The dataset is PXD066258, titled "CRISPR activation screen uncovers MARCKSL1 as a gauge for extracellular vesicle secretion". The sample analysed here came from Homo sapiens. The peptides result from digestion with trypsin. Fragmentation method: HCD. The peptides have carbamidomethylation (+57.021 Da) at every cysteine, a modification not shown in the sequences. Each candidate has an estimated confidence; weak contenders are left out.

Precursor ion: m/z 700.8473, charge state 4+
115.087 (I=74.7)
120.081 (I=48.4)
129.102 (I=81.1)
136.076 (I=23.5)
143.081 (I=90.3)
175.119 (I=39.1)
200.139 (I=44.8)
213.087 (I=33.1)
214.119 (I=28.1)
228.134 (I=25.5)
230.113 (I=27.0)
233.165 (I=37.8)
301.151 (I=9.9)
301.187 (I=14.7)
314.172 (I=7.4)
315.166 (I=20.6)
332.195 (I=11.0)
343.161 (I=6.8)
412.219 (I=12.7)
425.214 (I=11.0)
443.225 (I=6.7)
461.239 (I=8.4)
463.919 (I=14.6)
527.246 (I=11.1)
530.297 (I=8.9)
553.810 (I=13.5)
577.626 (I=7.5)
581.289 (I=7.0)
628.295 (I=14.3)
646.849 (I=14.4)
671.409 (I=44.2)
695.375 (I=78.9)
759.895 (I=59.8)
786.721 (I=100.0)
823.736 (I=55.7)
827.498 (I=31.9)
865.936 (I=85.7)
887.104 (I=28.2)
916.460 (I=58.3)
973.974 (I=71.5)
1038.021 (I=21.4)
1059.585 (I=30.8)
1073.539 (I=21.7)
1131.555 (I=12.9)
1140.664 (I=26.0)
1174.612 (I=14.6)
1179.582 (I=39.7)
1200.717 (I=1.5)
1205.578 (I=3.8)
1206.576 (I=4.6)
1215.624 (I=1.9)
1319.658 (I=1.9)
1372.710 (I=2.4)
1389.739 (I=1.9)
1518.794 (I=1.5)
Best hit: AAATQPDAKDTPDEPWAFPAREFLR, confident
Chemical formula: C126H186N34O39; Mass error: -0.6 ppm; From protein: Staphylococcal nuclease domain-containing protein 1 (SND1, Q7KZF4); Protein's organism: Homo sapiens
Fragment assignments:
- a2, 115.09
- Imm-F, 120.08
- b2, 143.08
- y1, 175.12
- AK internal, 200.14
- PD internal, 213.09
- b3, 214.12
- TQ internal, 230.11
- ATQ internal, 301.15
- b4, 315.17
- PDAK internal, 412.22
- b5-H2O, 425.21
- b5, 443.23
- y11^3, 463.92
- b11-NH3^2, 527.25
- y9^2, 553.81
- y14^3, 577.63
- PDAKDT internal, 628.30
- y10^2, 646.85
- y11^2, 695.38
- y12^2, 759.90
- y20^3, 786.72
- y14^2, 865.94
- y15^2, 916.46
- y16^2, 973.97
- y17^2, 1038.02
- y18^2, 1073.54
- y20^2, 1179.58
- y11-NH3, 1372.71
- y11, 1389.74
- y12, 1518.79